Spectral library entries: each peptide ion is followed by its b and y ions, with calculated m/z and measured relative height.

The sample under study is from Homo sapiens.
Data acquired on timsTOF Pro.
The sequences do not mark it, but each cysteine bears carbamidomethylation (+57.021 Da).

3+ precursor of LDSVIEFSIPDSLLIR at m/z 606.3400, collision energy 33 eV
407.245 502 y7^2
415.219 376 b4
601.403 260 y5
657.345 511 b6
716.430 363 y6
804.414 331 b7
813.483 999 y7
926.567 340 y8

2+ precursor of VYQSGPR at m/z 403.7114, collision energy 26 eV
263.139 72 b2
272.172 74 y2
329.193 167 y3
416.225 898 y4
544.284 853 y5
632.304 39 b6
707.347 999 y6

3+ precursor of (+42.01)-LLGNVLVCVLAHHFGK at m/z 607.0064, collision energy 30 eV
351.203 420 y3
405.224 509 y7^2
488.262 806 y4
534.774 999 y9^2
539.319 382 b5
625.320 297 y5
640.850 650 y11^2
652.403 372 b6
696.358 462 y6
747.406 843 y13^2
775.917 490 y14^2
809.442 726 y7
908.510 269 y8
1068.541 254 y9
1167.609 386 y10
1280.693 368 y11

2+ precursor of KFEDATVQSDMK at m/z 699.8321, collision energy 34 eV
393.180 214 y3
520.240 290 b4
591.277 316 b5
608.271 999 y5
692.325 515 b6
791.393 250 b7
879.424 550 y8
919.452 296 b8
994.451 576 y9
1006.484 479 b9
1121.511 336 b10
1123.494 235 y10
1252.551 280 b11
1270.562 387 y11

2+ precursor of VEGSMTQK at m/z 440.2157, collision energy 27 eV
275.171 161 y2
376.219 999 y3
507.260 285 y4
651.313 758 y6
733.319 999 b7
780.356 937 y7